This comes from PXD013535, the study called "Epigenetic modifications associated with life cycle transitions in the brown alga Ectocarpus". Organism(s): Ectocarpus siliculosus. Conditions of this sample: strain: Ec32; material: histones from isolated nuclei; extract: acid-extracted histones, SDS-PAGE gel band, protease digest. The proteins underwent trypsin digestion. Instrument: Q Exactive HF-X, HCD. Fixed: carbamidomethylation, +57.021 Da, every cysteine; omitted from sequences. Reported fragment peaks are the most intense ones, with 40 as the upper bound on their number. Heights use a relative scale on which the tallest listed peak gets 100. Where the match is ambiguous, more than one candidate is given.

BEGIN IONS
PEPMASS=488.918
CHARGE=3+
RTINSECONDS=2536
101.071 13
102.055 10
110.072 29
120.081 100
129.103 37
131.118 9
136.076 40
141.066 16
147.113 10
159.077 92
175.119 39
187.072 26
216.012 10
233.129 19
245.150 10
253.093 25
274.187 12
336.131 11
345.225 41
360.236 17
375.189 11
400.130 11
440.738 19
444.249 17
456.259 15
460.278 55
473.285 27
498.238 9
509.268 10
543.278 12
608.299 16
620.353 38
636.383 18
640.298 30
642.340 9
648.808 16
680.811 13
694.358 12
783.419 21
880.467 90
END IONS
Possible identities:
  KGEEVVEPVMGYK	90%
Elemental formula: C65H105N15O21S | Calculated monoisotopic mass: 1463.7330 Da | Explained intensity: 14% | Backbone bonds with an ion: 5 of 12 | Stretches of unproven order: K1-V5, P8-V9, M10-Y12
Fragment assignments:
y1: 147.113
y4: 498.238
y6: 694.358
b5: 543.278
b6: 642.340
y1-H2O: 129.103
imm(E): 102.055
imm(Y): 136.076
Probably co-isolated: DAM(+15.99)DHPYFQAVR (3+, m/z 489.22): y1 175.119, b2 187.072, y2 274.187, y3 345.225, y4 473.285, y5 620.353, y6 783.419, y7 880.467